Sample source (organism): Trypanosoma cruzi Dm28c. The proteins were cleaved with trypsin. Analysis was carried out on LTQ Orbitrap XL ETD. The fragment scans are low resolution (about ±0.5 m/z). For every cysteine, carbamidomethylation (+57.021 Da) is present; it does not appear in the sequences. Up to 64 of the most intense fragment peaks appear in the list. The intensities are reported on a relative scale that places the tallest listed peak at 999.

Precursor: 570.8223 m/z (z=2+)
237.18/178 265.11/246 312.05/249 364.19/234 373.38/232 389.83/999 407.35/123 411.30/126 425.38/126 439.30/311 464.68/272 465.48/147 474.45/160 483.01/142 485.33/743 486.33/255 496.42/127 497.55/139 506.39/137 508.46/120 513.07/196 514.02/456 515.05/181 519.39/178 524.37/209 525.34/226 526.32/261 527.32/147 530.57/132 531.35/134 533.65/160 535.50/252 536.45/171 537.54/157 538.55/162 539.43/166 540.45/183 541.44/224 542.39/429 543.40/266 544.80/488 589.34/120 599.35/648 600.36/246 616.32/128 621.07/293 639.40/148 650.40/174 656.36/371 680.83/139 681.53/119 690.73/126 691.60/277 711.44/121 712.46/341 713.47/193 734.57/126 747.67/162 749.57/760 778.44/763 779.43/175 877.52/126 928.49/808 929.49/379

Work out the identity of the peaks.
485.33: y(4); 599.35: y(5) +N; 712.46: y(6) +L; 928.49: y(8) +SE; 542.39: b(5); 656.36: b(6) +N; 411.30: b(4)-H2O; 524.37: b(5)-H2O; 639.40: b(6)-NH3; 486.33: y(4) iso1; 600.36: y(5) iso1; 713.47: y(6) iso1; 929.49: y(8) iso1

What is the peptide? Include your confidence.
LVSELNPNVR
Match probability: 99%
Not ruled out: none in contention

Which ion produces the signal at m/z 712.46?
m/z 712.46: y(6), the last 6 residues (LNPNVR), charge 1+.